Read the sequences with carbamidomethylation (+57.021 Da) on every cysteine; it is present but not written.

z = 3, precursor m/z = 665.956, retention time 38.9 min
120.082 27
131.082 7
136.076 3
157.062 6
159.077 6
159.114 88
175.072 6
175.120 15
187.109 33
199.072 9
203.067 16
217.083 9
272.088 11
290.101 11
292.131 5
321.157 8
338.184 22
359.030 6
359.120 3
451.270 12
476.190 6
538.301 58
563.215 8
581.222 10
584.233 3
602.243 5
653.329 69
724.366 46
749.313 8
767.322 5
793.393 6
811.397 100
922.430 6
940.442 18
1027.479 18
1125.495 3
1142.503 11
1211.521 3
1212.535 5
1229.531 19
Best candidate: SVSDSSGFSDSESADSLYR
Match confidence: 99%
Modified residues: none
Theoretical neutral mass: 1994.8341 Da
Explained intensity: 94%
Bonds covered: 12 of 18
From protein: Regulator of cell cycle RGCC (RGCC, Q9H4X1)
Organism: Homo sapiens
Observed mass: 1994.846 Da
Marked peaks: 120.082 (Imm-F), 131.082 (SA-CO internal), 136.076 (Imm-Y), 157.062 (SS-H2O internal), 159.077 (SA internal), 159.114 (a2), 175.072 (SS internal), 175.120 (y1), 187.109 (b2), 199.072 (SE-H2O internal), 203.067 (SD internal), 217.083 (SE internal), 272.088 (SDS-H2O internal), 290.101 (SDS internal), 292.131 (SGF internal), 321.157 (y2-NH3), 338.184 (y2), 451.270 (y3), 538.301 (y4), 602.243 (b7-H2O), 653.329 (y5), 724.366 (y6), 749.313 (b8-H2O), 767.322 (b8), 793.393 (y7-H2O), 811.397 (y7), 922.430 (y8-H2O), 940.442 (y8), 1027.479 (y9), 1142.503 (y10), 1211.521 (y11-H2O), 1229.531 (y11)

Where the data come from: In terms of species, the sample is from Homo sapiens. The data were collected using HCD fragmentation.